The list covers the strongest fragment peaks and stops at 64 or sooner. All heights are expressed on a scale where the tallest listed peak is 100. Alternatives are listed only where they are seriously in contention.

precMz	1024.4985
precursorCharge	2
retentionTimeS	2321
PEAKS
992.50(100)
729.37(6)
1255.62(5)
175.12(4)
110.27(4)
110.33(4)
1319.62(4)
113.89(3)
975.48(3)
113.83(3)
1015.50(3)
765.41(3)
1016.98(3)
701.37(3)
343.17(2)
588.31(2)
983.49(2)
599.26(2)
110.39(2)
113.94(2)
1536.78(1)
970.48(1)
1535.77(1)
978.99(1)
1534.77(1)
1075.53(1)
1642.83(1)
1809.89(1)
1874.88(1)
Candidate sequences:
#1 ARDC[Carbamidomethyl]LIPM[Oxidation]GITSENVAER	90%
Modified residues: carbamidomethylation on C4 and oxidation on M8 | Elemental formula: C83H142N26O30S2 | Monoisotopic mass: 2046.9827 Da | Share of listed intensity explained: 78% | Bond coverage: 5 of 17 | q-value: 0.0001 | Organism: Homo sapiens | Order taken from the database: A1-D3, C4-I6, P7-M8, G9-E13, N14-E17
Ions assigned:
ion	m/z
y1	175.12
b3	343.17
y5	588.31
b5-NH3	599.26
a6	701.37
b6	729.37
parent-CH4SO^2+	992.50
parent-H2O^2+	1015.50
y10	1075.53
y12-CH4SO	1255.62
y12	1319.62
b17-CH4SO	1809.89

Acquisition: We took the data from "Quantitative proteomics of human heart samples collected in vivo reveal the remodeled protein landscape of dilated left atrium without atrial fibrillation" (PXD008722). Sample organism: Homo sapiens. Tissue homogenized, TCA precipitated, reduced/alkylated, Lys-C/trypsin in-solution digest, C18 SepPak desalting, high-pH reversed-phase prefractionation into 12 fractions; nano-LC C18 1 h gradient, Q Exactive HF, positive ESI, data-dependent Top12 HCD. The proteins underwent trypsin digestion. Spectra were acquired by HCD fragmentation.